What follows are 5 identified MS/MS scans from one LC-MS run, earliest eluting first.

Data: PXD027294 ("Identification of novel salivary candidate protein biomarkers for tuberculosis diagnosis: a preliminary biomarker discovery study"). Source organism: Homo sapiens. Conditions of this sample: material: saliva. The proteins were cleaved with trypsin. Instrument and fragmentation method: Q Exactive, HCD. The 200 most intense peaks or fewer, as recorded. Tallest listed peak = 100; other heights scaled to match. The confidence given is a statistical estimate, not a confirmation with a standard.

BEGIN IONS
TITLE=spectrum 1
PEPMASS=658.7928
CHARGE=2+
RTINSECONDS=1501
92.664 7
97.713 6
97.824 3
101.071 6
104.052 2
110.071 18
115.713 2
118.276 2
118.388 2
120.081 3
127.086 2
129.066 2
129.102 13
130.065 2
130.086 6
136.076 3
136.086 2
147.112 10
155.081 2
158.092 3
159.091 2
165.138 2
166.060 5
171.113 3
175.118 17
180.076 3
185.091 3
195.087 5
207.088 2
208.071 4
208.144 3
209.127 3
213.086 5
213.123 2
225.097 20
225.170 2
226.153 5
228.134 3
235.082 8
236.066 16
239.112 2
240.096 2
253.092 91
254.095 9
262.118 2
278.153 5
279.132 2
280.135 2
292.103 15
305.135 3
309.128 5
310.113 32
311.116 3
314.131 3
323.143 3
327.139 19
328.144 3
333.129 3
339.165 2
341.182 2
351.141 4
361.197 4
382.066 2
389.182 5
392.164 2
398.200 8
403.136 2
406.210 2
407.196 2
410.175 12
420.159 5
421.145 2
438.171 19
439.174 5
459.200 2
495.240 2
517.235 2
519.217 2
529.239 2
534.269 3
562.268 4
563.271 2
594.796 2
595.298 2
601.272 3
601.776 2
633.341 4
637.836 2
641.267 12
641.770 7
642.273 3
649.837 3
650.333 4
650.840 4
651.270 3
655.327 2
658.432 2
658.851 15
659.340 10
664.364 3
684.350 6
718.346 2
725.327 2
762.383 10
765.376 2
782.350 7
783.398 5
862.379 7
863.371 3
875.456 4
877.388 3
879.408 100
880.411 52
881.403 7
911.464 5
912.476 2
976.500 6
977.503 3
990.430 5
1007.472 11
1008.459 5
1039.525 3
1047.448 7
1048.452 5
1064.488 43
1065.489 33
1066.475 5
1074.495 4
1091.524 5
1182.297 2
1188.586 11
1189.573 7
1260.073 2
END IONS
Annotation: 101.071 [Q immonium] | 110.071 [H immonium] | 127.086 [int(PG-CO)] | 136.076 [Y immonium] | 155.081 [int(PG)] | 158.092 [y1-NH3] | 159.091 [W immonium] | 175.118 [y1] | 195.087 [int(HG)] | 225.097 [a2] | 235.082 [b2-H2O] | 253.092 [b2] | 254.095 [b2 isotope] | 292.103 [b3-H2O] | 310.113 [b3] | 311.116 [b3 isotope] | 323.143 [int(HGQ)] | 361.197 [y2] | 410.175 [a4] | 420.159 [b4-H2O] | 421.145 [b4-NH3] | 438.171 [b4] | 439.174 [b4 isotope] | 519.217 [int(PGYNS)] | 562.268 [y4] | 563.271 [y4 isotope] | 601.272 [y10 2+] | 601.776 [y10 2+ isotope] | 725.327 [y5] | 782.350 [y6] | 862.379 [y7-NH3] | 879.408 [y7] | 880.411 [y7 isotope] | 990.430 [y8-NH3] | 1007.472 [y8] | 1064.488 [y9] | 1065.489 [y9 isotope]
Possible identities:
1) DHGQPGYNSWR 0.99
Formula: C57H77N19O18 | Share of listed intensity explained: 58% | Protein's organism: Homo sapiens

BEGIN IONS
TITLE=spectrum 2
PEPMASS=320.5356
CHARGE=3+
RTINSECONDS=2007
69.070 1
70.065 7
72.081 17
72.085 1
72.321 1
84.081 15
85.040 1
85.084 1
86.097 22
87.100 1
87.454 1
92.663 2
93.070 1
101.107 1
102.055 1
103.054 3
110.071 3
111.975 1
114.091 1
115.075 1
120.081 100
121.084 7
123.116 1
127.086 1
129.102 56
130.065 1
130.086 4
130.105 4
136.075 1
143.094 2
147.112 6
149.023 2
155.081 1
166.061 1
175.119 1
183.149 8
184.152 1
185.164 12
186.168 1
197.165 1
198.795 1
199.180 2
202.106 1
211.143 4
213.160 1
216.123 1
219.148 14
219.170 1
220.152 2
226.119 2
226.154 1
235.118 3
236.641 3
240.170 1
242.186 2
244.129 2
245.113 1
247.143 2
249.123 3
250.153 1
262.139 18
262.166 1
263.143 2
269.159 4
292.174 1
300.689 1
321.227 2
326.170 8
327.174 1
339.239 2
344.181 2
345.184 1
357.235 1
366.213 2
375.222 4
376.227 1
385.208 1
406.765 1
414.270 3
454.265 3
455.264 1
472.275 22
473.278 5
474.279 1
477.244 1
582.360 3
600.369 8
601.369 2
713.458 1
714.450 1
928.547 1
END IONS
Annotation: 70.065 [P immonium] | 72.081 [V immonium] | 84.081 [K-NH3 immonium] | 85.084 [K-NH3 immonium isotope] | 86.097 [L/I immonium] | 87.100 [L/I immonium isotope] | 101.107 [K immonium] | 120.081 [F immonium] | 121.084 [F immonium isotope] | 129.102 [y1-H2O] | 130.086 [y1-NH3] | 130.105 [y1-H2O isotope] | 147.112 [y1] | 183.149 [int(PI-CO)] | 184.152 [int(PI-CO) isotope] | 185.164 [int(VI-CO)] | 186.168 [int(VI-CO) isotope] | 211.143 [int(PI)] | 213.160 [int(VI)] | 219.148 [a2] | 220.152 [a2 isotope] | 226.154 [int(KP)] | 236.641 [y4 2+] | 242.186 [int(IK)] | 244.129 [y2-H2O] | 245.113 [y2-NH3] | 247.143 [b2] | 262.139 [y2] | 263.143 [y2 isotope] | 292.174 [y5-NH3 2+] | 300.689 [y5 2+] | 326.170 [int(PID)] | 327.174 [int(PID) isotope] | 339.239 [int(IKP)] | 375.222 [y3] | 376.227 [y3 isotope] | 406.765 [y7 2+] | 454.265 [y4-H2O] | 455.264 [y4-H2O isotope] | 472.275 [y4] | 473.278 [y4 isotope] | 474.279 [y4 2nd isotope] | 582.360 [y5-H2O] | 600.369 [y5] | 601.369 [y5 isotope] | 713.458 [y6]
Possible identities:
1) FVIKPIDK 0.99
Formula: C47H78N10O11 | Share of listed intensity explained: 87%

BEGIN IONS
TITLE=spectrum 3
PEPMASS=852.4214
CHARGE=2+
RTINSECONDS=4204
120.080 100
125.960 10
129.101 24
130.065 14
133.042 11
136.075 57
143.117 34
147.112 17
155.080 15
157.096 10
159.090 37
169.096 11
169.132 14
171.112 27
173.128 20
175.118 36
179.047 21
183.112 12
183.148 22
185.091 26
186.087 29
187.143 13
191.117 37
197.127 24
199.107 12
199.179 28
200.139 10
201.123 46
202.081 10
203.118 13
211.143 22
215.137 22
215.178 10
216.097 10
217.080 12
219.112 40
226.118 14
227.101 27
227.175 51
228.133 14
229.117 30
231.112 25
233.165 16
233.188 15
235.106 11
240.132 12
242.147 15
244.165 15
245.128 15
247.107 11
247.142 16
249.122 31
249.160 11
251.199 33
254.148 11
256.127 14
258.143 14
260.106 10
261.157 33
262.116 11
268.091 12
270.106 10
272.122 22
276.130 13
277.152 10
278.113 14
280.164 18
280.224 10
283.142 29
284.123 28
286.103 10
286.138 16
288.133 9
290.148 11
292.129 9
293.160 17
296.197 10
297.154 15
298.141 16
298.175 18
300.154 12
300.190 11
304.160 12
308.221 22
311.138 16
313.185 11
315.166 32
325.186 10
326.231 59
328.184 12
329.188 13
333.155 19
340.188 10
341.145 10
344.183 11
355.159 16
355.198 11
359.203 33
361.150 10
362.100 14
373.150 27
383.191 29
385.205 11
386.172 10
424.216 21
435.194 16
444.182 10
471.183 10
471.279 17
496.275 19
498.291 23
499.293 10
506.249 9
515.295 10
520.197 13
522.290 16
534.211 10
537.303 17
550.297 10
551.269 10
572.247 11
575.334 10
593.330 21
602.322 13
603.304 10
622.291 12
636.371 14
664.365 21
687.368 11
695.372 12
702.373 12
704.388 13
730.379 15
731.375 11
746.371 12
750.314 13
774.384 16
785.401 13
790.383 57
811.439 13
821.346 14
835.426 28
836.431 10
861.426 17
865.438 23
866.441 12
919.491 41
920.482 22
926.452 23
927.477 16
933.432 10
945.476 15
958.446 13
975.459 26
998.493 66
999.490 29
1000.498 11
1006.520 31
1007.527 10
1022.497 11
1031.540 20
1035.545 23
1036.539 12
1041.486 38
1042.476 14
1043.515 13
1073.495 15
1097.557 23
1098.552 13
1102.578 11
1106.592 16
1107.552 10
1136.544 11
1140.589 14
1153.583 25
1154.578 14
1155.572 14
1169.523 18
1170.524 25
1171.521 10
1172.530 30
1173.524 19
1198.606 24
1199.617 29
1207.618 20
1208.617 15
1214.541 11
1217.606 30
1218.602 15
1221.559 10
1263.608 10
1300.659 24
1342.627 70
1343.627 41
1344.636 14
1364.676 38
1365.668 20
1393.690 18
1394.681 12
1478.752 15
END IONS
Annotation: 120.080 [F immonium] | 129.101 [y1-H2O] | 136.075 [Y immonium] | 147.112 [y1] | 191.117 [a2] | 219.112 [b2] | 261.157 [y2] | 276.130 [b3] | 424.216 [y3] | 537.303 [y4] | 551.269 [b5] | 636.371 [y5] | 919.491 [y8] | 1006.520 [y9] | 1007.527 [y9 isotope] | 1136.544 [y10-NH3] | 1153.583 [y10] | 1154.578 [y10 isotope] | 1155.572 [y10 2nd isotope] | 1263.608 [b12-NH3] | 1300.659 [y11]
Possible identities:
1) AFGQFFSPGEVIYNK 0.99
Formula: C82H114N18O22 | Share of listed intensity explained: 15% | Protein's organism: Homo sapiens

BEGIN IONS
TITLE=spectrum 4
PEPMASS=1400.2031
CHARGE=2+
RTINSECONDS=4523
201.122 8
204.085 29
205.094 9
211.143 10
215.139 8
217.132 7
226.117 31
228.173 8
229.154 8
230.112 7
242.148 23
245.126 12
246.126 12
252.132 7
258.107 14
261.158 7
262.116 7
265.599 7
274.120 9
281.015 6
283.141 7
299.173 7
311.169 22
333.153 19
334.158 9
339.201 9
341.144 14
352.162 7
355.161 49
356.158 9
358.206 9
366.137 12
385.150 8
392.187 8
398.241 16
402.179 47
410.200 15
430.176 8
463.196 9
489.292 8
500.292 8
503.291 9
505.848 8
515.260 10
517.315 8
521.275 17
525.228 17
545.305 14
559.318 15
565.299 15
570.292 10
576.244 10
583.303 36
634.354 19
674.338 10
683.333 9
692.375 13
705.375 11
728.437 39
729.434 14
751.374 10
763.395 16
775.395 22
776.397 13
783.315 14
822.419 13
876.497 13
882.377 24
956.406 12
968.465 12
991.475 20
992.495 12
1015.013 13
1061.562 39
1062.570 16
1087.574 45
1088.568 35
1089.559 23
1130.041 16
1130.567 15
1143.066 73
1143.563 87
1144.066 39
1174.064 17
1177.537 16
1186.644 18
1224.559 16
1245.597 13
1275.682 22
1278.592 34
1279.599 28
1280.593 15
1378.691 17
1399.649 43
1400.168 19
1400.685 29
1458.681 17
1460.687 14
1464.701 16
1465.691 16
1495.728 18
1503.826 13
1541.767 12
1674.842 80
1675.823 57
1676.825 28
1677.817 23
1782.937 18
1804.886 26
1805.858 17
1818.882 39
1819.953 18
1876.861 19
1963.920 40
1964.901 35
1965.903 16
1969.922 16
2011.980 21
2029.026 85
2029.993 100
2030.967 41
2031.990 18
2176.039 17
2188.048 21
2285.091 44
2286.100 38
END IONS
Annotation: 242.148 [b2] | 385.150 [b3-NH3] | 402.179 [b3] | 515.260 [b4] | 521.275 [y4] | 634.354 [y5] | 763.395 [y6] | 876.497 [y7] | 1061.562 [y9] | 1062.570 [y9 isotope] | 1143.066 [y20 2+] | 1143.563 [y20 2+ isotope] | 1144.066 [y20 2+ 2nd isotope] | 1275.682 [y11] | 2188.048 [y19] | 2285.091 [y20] | 2286.100 [y20 isotope]
Possible identities:
1) IQC(cam)LPPSQDEEVQTIGQIELC(cam)LTK 0.90
Formula: C119H199N31O42S2 | Share of listed intensity explained: 20% | Protein's organism: Homo sapiens

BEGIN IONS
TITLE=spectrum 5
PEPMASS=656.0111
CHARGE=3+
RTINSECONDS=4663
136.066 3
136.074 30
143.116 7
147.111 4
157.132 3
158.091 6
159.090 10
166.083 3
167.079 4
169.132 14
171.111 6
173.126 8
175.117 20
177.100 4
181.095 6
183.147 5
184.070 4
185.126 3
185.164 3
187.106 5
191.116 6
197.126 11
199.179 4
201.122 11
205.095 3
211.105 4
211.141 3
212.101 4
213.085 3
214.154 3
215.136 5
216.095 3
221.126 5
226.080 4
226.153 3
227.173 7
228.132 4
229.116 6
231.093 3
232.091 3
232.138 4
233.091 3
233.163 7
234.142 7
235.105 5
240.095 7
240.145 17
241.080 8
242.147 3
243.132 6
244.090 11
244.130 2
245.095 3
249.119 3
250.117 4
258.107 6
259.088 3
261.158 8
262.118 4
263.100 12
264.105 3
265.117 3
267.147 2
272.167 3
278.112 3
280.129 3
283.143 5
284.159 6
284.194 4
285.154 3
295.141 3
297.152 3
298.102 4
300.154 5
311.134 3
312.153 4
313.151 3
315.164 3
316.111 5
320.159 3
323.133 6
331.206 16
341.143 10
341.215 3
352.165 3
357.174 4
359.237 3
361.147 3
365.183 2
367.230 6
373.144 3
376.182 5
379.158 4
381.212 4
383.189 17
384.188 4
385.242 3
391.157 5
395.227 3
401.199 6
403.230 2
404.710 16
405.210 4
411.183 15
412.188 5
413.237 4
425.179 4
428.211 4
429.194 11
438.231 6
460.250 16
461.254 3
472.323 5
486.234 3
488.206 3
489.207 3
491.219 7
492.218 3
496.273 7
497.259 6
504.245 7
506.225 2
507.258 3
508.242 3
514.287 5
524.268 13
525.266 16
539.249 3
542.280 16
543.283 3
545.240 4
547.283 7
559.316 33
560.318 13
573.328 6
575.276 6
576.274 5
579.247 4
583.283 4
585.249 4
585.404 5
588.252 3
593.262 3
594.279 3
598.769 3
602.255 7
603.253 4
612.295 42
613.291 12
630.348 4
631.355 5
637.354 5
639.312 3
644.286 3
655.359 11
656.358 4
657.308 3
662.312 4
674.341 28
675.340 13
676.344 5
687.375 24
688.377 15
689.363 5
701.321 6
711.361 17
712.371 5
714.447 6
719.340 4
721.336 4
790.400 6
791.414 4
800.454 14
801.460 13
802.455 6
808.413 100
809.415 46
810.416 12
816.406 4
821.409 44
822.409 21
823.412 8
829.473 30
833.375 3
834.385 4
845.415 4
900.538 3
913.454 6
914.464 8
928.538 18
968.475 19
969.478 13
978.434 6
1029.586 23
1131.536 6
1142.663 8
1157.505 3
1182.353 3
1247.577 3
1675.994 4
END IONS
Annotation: 147.111 [y1] | 211.105 [y4-NH3 2+] | 231.093 [a2] | 232.091 [int(SSG)] | 234.142 [y2] | 241.080 [b2-H2O] | 259.088 [b2] | 284.159 [int(PVS)] | 284.194 [int(GLI)] | 298.102 [b3-H2O] | 300.154 [int(EGL)] | 316.111 [b3] | 357.174 [int(DQI)] | 376.182 [int(LFD)] | 379.158 [int(SSGF)] | 381.212 [y3] | 391.157 [int(FDQ)] | 401.199 [a4] | 404.710 [y8 2+] | 405.210 [y8 2+ isotope] | 411.183 [b4-H2O] | 412.188 [b4-H2O isotope] | 413.237 [int(EGLI)] | 428.211 [int(PVSSG)] | 429.194 [b4] | 438.231 [y4] | 504.245 [int(LFDQ)] | 507.258 [y5-H2O] | 508.242 [y5-NH3] | 524.268 [b5-H2O] | 525.266 [y5] | 542.280 [b5] | 543.283 [b5 isotope] | 575.276 [int(PVSSGF)] | 594.279 [y6-H2O] | 612.295 [y6] | 637.354 [b6-H2O] | 711.361 [y7] | 790.400 [y8-H2O] | 808.413 [y8] | 809.415 [y8 isotope] | 810.416 [y8 2nd isotope]
Possible identities:
1) EEGLILFDQIPVSSGFSK 0.99
Formula: C90H140N20O29 | Share of listed intensity explained: 29% | Protein's organism: Homo sapiens